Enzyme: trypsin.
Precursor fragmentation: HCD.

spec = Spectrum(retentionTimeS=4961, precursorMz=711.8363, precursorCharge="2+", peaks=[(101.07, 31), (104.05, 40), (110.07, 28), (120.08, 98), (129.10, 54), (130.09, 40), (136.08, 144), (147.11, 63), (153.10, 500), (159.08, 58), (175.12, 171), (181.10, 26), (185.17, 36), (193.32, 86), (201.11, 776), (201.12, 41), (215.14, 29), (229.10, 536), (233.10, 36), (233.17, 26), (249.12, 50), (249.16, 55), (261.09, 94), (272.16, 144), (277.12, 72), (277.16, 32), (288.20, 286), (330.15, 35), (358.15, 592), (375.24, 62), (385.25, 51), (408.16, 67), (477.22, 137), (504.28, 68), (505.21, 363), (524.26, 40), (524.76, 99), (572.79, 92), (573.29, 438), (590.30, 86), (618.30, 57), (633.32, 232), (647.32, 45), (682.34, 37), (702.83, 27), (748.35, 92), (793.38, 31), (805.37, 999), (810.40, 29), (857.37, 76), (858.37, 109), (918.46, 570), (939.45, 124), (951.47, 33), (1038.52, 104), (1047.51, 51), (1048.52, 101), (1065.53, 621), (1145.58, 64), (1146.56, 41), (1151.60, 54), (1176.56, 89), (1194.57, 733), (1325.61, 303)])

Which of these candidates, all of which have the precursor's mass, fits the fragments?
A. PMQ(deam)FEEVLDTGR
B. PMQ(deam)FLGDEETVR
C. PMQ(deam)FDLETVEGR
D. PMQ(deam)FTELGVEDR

Candidate B. Count of matched b and y ions: 8 for A, 14 for B, 8 for C and 8 for D.

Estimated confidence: 0.99
Peak annotations:
- imm M, 104.05
- imm F, 120.08
- y1, 175.12
- a2, 201.11
- internal-TV, 201.12
- b2, 229.10
- internal-MQ(deam)-CO, 233.10
- internal-Q(deam)F-CO, 249.12
- internal-MQ(deam), 261.09
- internal-Q(deam)F, 277.12
- a3, 330.15
- b3, 358.15
- y3, 375.24
- internal-MQ(deam)F, 408.16
- a4, 477.22
- y4, 504.28
- b4, 505.21
- y9-H2O++, 524.26
- a5, 590.30
- b5, 618.30
- y5, 633.32
- prec-H2O++, 702.83
- y6, 748.35
- y7, 805.37
- y8, 918.46
- y9-H2O, 1047.51
- y9, 1065.53
- y10-H2O, 1176.56
- y10, 1194.57
- y11, 1325.61